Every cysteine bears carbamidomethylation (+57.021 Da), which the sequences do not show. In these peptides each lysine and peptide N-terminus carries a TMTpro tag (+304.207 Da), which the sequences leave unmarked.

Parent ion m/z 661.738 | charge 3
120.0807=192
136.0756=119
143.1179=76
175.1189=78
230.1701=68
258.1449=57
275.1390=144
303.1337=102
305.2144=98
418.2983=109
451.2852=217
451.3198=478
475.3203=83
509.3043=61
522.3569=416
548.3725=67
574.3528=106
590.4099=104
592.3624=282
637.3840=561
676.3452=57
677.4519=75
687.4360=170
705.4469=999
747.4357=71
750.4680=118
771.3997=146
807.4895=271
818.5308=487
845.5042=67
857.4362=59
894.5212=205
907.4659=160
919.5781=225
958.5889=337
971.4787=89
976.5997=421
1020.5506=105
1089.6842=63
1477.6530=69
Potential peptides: {"ISSLITGLSGLDAK": "99%"}
Matched intensity: 72% | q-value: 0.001 | Residues the ladder does not order: none
Interpreted peaks: 705.4469 b4, 637.3840 y3, 818.5308 b5, 451.3198 y1, 976.5997 b7, 522.3569 y2, 958.5889 b7-H2O, 592.3624 b3, 807.4895 y5, 919.5781 b6, 894.5212 y6, 687.4360 b4-H2O, 750.4680 y4, 418.2983 b1, 574.3528 b3-H2O, 305.2144 cleaved tag, 677.4519 a4, 1089.6842 b8, 258.1449 internal GLS

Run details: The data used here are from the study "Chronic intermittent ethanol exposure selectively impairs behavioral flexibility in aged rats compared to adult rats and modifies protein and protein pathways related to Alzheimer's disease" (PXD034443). Organism(s): Rattus norvegicus. Recorded for this sample: material: hippocampus; time: young adult (8 weeks old at start); tmt mix: ethanol gavage and water gavage rats; fraction: 23. Protein digestion was performed with trypsin. Run on Q Exactive HF.